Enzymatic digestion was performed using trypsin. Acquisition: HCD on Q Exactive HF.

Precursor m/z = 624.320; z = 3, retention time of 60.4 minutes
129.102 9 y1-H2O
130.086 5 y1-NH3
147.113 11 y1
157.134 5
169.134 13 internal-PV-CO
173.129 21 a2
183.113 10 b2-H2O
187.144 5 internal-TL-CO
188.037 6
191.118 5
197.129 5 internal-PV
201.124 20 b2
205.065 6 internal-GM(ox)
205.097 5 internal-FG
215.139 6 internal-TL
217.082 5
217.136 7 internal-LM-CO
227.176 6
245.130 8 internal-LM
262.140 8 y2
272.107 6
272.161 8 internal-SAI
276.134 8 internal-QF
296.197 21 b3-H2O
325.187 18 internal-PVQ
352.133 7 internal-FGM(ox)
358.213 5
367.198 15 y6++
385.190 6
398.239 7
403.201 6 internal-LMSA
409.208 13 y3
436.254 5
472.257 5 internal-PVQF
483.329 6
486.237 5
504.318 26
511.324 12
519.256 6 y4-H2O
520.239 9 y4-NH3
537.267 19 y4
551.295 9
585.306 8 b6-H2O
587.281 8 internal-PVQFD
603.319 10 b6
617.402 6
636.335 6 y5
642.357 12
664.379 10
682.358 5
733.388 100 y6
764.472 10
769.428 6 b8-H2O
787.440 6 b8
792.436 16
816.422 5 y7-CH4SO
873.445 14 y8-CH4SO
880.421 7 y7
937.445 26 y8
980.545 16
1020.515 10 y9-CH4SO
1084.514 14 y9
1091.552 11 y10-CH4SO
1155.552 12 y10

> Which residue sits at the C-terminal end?
K = lysine.

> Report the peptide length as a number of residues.
The peptide has 17 residues.

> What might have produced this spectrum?
VTLMSAIAFGM(ox)PVQFDK (prob. 99%)

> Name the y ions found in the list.
y1, y2, y3, y4, y5, y6, y7, y8, y9 and y10.

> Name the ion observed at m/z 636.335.
Ion: y5. m/z: 636.335. Corresponds to the last 5 residues (VQFDK), charge 1+.

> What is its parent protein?
Homoserine dehydrogenase (thrA, Q0K9F8), residues 206 to 222.